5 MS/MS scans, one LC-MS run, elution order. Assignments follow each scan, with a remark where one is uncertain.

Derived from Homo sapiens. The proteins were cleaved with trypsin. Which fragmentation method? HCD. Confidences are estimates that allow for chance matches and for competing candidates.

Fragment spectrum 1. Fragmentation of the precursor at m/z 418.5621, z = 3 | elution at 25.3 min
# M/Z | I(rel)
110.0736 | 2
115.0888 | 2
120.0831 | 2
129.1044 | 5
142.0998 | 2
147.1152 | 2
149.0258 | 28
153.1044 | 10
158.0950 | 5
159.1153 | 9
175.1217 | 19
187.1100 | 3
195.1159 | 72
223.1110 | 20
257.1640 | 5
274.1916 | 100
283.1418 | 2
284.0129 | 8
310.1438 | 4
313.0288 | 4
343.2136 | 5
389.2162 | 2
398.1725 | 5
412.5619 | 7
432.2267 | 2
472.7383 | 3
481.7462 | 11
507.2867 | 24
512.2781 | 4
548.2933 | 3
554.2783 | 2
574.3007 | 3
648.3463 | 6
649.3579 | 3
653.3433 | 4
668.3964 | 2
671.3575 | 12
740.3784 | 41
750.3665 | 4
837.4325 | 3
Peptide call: (+42.01)-TPSVRPGQDVR, confident
Peak labels: {"y1-17": 158.0950, "int(SV-28)": 159.1153, "y1": 175.1217, "int(SV)": 187.1100, "y3^2": 195.1159, "b2-18": 223.1110, "y2-17": 257.1640, "y2": 274.1916, "int(PGQ)": 283.1418, "b3-18": 310.1438, "int(SVR)": 343.2136, "y3": 389.2162, "int(PGQD)": 398.1725, "p-18^3": 412.5619, "b9-18^2": 481.7462, "y9^2": 507.2867, "y5": 574.3007, "y6-18": 653.3433, "y6": 671.3575}

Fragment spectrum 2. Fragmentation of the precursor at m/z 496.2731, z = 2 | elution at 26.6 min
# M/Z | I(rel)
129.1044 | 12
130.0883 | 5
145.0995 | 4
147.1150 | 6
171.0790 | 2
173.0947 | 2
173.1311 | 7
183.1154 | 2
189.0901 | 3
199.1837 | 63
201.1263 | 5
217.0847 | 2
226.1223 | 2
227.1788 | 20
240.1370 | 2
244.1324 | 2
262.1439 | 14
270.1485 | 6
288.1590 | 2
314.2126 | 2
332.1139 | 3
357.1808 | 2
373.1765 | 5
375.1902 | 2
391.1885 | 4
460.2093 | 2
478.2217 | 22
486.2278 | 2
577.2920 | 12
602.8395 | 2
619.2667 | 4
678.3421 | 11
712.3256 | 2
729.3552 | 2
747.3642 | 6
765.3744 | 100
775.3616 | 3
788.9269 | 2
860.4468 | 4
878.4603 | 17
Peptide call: LLSTVSQ(+0.98)DK, confident
Peak labels: {"y1-18": 129.1044, "y1-17": 130.0883, "y1": 147.1150, "int(ST-18)": 171.0790, "int(LS-28)": 173.1311, "int(LS-18)": 183.1154, "int(ST)": 189.0901, "a2": 199.1837, "int(LS)": 201.1263, "int(SQ(+0.98))": 217.0847, "b2": 227.1788, "y2-18": 244.1324, "y2": 262.1439, "int(STV-18)": 270.1485, "int(STV)": 288.1590, "b3": 314.2126, "int(SQ(+0.98)D)": 332.1139, "y3-18": 373.1765, "int(STVS)": 375.1902, "y3": 391.1885, "y4-18": 460.2093, "y4": 478.2217, "y5": 577.2920, "y6": 678.3421, "y7-18": 747.3642, "y7": 765.3744, "y8-18": 860.4468, "y8": 878.4603}

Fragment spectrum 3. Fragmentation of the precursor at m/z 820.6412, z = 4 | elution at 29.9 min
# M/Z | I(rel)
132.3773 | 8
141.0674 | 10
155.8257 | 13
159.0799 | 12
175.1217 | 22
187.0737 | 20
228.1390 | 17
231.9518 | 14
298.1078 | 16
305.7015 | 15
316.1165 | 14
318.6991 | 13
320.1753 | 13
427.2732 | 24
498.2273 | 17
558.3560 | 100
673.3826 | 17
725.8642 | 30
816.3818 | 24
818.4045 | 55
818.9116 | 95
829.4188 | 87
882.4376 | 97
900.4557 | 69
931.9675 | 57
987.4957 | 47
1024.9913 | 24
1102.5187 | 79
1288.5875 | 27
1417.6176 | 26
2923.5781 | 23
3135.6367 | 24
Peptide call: KGQISGEEASDEGEVQGQSQGSSPSFN(+0.98)NLRR, likely / KGQISGEEASDEGEVQGQSQGSSPSFNN(+0.98)LRR, unlikely
Peak labels (best match): {"int(AS-18)": 141.0674, "int(AS)": 159.0799, "y1": 175.1217, "int(GE)": 187.0737, "int(VQ)": 228.1390, "int(GEE-18)": 298.1078, "int(GEE)": 316.1165, "b4": 427.2732, "y4": 558.3560, "y5": 673.3826, "y13^2": 725.8642, "p-17^4": 816.3818, "y15^2": 818.4045, "y15^2+i": 818.9116, "b8": 829.4188, "y16^2": 882.4376, "b9": 900.4557, "y17^2": 931.9675, "b10": 987.4957, "b11": 1102.5187, "b13": 1288.5875, "b14": 1417.6176}

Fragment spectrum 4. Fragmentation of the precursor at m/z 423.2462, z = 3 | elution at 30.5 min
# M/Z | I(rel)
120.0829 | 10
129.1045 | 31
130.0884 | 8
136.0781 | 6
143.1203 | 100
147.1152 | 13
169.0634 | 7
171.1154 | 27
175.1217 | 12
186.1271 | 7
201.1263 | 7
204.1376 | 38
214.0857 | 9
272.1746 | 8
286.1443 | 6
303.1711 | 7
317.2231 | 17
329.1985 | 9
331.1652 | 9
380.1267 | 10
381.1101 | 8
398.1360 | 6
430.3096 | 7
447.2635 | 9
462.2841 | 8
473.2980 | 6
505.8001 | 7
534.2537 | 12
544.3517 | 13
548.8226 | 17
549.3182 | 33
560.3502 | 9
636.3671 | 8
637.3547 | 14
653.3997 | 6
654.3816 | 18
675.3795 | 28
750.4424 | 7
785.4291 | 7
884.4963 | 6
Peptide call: GLSSGVLPQ(+0.98)RPR, probable
Peak labels: {"a2": 143.1203, "b2": 171.1154, "y1": 175.1217, "y2": 272.1746, "y9^2": 505.8001}

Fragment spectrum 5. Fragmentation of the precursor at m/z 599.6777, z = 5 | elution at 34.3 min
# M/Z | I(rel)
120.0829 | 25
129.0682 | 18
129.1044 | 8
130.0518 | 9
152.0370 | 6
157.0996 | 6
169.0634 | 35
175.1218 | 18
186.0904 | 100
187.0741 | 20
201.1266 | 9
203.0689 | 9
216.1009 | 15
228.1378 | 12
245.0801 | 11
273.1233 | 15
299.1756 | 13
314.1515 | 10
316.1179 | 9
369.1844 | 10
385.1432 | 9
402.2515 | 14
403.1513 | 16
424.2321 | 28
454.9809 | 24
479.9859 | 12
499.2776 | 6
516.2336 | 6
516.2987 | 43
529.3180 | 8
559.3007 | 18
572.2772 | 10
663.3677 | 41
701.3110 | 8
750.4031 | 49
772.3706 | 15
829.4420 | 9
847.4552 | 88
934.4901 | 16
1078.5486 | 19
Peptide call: GQISGEEASDEGEVQGQSQGSSPSFNNLR, probable
Peak labels: {"imm(F)": 120.0829, "b2-17": 169.0634, "y1": 175.1218, "b2": 186.0904, "int(GE)": 187.0741, "int(IS)": 201.1266, "int(SD)": 203.0689, "int(QS)": 216.1009, "int(VQ)": 228.1378, "int(DE)": 245.0801, "int(GQS)": 273.1233, "b3": 299.1756, "int(QGQ)": 314.1515, "int(GEE)": 316.1179, "b4-17": 369.1844, "y3": 402.2515, "int(SGEE)": 403.1513, "y7^2": 424.2321, "y4": 516.2987, "b6": 572.2772, "y5": 663.3677, "y6": 750.4031, "y7-18": 829.4420, "y7": 847.4552, "y8": 934.4901, "y10": 1078.5486}